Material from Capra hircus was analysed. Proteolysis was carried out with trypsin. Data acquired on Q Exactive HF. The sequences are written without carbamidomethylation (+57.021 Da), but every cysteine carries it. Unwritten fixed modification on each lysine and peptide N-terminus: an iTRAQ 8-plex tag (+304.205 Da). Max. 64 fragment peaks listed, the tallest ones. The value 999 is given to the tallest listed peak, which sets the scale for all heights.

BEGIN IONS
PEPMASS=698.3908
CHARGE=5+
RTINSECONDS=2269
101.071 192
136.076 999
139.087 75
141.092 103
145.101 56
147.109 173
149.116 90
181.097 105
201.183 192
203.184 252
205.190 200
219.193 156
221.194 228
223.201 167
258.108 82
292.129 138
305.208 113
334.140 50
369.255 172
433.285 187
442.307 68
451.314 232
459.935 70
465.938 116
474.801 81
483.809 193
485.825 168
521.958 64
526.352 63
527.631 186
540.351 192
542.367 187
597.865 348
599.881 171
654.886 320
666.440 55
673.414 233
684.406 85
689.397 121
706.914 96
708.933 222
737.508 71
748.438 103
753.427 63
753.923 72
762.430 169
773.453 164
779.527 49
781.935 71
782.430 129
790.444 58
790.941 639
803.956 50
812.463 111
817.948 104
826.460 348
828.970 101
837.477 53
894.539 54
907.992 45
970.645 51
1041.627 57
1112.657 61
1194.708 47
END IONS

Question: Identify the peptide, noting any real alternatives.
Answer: {"KQTIDNSQGAYQEAFDISKK": "99%"}

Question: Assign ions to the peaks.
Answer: 101.071 is Imm-Q; 136.076 is Imm-Y; 258.108 is QE internal; 292.129 is YQ internal; 305.208 is cleaved tag; 334.140 is AFD internal; 369.255 is b1++; 433.285 is b2++; 442.307 is y2++; 451.314 is y1+; 474.801 is b3-H2O++; 483.809 is b3++; 485.825 is y3++; 540.351 is b4++; 542.367 is y4++; 597.865 is b5++; 599.881 is y5++; 654.886 is b6++; 673.414 is y6++; 689.397 is b7-H2O++; 708.933 is y7++; 737.508 is b1+; 753.427 is b8-H2O++; 753.923 is b8-NH3++; 762.430 is b8++; 773.453 is y8++; 781.935 is b9-H2O++; 782.430 is b9-NH3++; 790.941 is b9++; 817.948 is b10-NH3++; 826.460 is b10++; 828.970 is y9-NH3++; 837.477 is y9++; 907.992 is b11++; 970.645 is y3+

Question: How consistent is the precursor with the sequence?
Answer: The calculated value is m/z 698.3951, and the resulting error is -6.2 ppm.

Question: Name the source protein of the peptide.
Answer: 14-3-3 protein theta (YWHAQ, A0A452ECX7), residues 139 to 158 (other genes whose proteins hold it: 2).

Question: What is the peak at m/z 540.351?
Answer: m/z 540.351 is identified as b4++, representing the first 4 residues (KQTI), charge 2+.